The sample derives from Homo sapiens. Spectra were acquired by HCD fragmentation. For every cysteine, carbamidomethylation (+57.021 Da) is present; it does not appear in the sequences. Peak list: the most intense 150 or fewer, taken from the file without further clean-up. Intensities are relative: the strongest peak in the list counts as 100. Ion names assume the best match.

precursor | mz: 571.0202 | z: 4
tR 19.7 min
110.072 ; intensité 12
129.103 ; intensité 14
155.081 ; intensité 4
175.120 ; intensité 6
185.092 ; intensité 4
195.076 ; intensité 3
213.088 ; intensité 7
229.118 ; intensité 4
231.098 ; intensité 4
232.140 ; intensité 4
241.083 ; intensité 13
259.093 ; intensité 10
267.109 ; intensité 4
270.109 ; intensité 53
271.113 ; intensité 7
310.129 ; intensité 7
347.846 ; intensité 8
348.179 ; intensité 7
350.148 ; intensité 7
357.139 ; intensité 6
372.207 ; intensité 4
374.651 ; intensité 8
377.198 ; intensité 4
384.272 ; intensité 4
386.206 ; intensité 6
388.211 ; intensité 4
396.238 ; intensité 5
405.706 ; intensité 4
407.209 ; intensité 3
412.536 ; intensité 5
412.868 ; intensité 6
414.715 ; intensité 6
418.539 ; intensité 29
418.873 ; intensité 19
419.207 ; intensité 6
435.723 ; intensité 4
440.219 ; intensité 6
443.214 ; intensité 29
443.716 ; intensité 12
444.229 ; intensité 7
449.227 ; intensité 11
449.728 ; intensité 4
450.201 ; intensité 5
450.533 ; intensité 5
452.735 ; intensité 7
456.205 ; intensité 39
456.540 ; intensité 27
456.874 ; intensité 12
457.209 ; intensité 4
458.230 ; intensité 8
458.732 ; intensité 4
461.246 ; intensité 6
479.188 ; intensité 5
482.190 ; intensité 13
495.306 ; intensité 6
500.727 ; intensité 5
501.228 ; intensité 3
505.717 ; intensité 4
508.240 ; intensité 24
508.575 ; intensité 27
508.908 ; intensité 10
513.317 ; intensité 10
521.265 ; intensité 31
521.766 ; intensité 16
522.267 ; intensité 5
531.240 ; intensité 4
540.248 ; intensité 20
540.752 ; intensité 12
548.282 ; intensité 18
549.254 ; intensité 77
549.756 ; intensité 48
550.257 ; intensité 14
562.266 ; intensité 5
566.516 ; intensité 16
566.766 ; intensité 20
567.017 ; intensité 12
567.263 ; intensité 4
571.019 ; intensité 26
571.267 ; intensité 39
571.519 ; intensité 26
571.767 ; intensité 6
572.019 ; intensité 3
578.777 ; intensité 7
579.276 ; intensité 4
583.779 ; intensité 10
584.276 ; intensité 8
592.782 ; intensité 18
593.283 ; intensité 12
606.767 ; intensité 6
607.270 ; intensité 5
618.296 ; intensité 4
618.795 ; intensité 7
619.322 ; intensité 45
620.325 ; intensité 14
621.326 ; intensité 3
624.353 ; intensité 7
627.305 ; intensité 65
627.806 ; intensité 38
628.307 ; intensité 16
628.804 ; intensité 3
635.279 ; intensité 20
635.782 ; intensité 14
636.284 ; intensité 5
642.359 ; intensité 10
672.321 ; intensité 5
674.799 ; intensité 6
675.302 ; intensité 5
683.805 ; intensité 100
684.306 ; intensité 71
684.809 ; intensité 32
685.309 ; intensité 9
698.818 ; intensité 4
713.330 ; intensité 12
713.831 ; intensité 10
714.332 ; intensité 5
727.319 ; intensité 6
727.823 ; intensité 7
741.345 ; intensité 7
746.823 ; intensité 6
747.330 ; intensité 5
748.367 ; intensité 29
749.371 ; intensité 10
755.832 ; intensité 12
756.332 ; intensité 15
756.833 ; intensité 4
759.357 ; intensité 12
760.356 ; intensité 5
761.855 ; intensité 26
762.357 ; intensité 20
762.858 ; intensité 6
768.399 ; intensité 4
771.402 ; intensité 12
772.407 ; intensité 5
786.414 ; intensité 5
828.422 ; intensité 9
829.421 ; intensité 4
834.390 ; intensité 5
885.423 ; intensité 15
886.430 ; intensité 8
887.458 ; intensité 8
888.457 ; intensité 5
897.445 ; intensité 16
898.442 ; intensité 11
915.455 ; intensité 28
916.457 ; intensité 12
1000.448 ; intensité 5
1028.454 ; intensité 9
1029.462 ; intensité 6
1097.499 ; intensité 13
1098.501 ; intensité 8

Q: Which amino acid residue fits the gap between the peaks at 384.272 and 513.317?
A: A residue mass of 129.043, that of glutamate (E), matches the observed gap of 129.045.

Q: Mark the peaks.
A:
| m/z | ion |
|---|---|
| 110.07 | imm. H |
| 155.08 | internal PG |
| 175.12 | y1+ |
| 185.09 | internal SP |
| 213.09 | internal DP |
| 229.12 | internal VE |
| 231.10 | internal EE-CO |
| 232.14 | y2+ |
| 241.08 | internal EE-H2O |
| 259.09 | internal EE |
| 267.11 | internal HE |
| 270.11 | internal PGD |
| 271.11 | internal PGD iso1 |
| 350.15 | internal PDH |
| 357.14 | internal SPGD |
| 377.20 | b6-H2O++ |
| 384.27 | b3+ |
| 386.21 | b6++ |
| 405.71 | b7-H2O++ |
| 414.72 | b7++ |
| 443.21 | y8++ |
| 443.72 | y8++ iso1 |
| 449.23 | b8-H2O++ |
| 449.73 | b8-H2O++ iso1 |
| 456.21 | y13+++ |
| 456.54 | y13+++ iso1 |
| 456.87 | y13+++ iso2 |
| 457.21 | y13+++ iso3 |
| 458.23 | b8++ |
| 458.73 | b8++ iso1 |
| 461.25 | y4+ |
| 479.19 | internal PDHE |
| 482.19 | internal PGDPD |
| 495.31 | b4-H2O+ |
| 500.73 | y9++ |
| 501.23 | y9++ iso1 |
| 513.32 | b4+ |
| 540.25 | y10-H2O++ |
| 540.75 | y10-H2O++ iso1 |
| 548.28 | y5+ |
| 549.25 | y10++ |
| 549.76 | y10++ iso1 |
| 550.26 | y10++ iso2 |
| 566.52 | prec-H2O++++ |
| 566.77 | prec-NH3++++ |
| 567.02 | prec-NH3++++ iso1 |
| 567.26 | prec-NH3++++ iso2 |
| 571.02 | prec++++ |
| 571.27 | prec++++ iso1 |
| 571.52 | prec++++ iso2 |
| 571.77 | prec++++ iso3 |
| 583.78 | b11-H2O++ |
| 584.28 | b11-H2O++ iso1 |
| 592.78 | b11++ |
| 593.28 | b11++ iso1 |
| 606.77 | y11++ |
| 607.27 | y11++ iso1 |
| 619.32 | y6+ |
| 620.33 | y6+ iso1 |
| 621.33 | y6+ iso2 |
| 624.35 | b5-H2O+ |
| 635.28 | y12++ |
| 635.78 | y12++ iso1 |
| 636.28 | y12++ iso2 |
| 642.36 | b5+ |
| 674.80 | y13-H2O++ |
| 675.30 | y13-H2O++ iso1 |
| 683.81 | y13++ |
| 684.31 | y13++ iso1 |
| 684.81 | y13++ iso2 |
| 685.31 | y13++ iso3 |
| 698.82 | b13++ |
| 727.32 | y14++ |
| 727.82 | y14++ iso1 |
| 746.82 | y15-H2O++ |
| 747.33 | y15-H2O++ iso1 |
| 748.37 | y7+ |
| 749.37 | y7+ iso1 |
| 755.83 | y15++ |
| 756.33 | y15++ iso1 |
| 756.83 | y15++ iso2 |
| 771.40 | b6+ |
| 772.41 | b6+ iso1 |
| 828.42 | b7+ |
| 829.42 | b7+ iso1 |
| 885.42 | y8+ |
| 886.43 | y8+ iso1 |
| 887.46 | a8+ |
| 888.46 | a8+ iso1 |
| 897.45 | b8-H2O+ |
| 898.44 | b8-H2O+ iso1 |
| 915.46 | b8+ |
| 916.46 | b8+ iso1 |
| 1000.45 | y9+ |
| 1097.50 | y10+ |
| 1098.50 | y10+ iso1 |

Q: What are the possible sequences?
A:
* RKVEEEGSPGDPDHEASTQGR, probability 99%

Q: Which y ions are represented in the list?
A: y1, y2, y4, y5, y6, y7, y8, y9, y10, y11, y12, y13, y14 and y15.

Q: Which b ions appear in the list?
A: b3, b4, b5, b6, b7, b8, b11 and b13.

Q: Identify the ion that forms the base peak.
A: m/z 683.805: y13++, the last 13 residues (PGDPDHEASTQGR), charge 2+.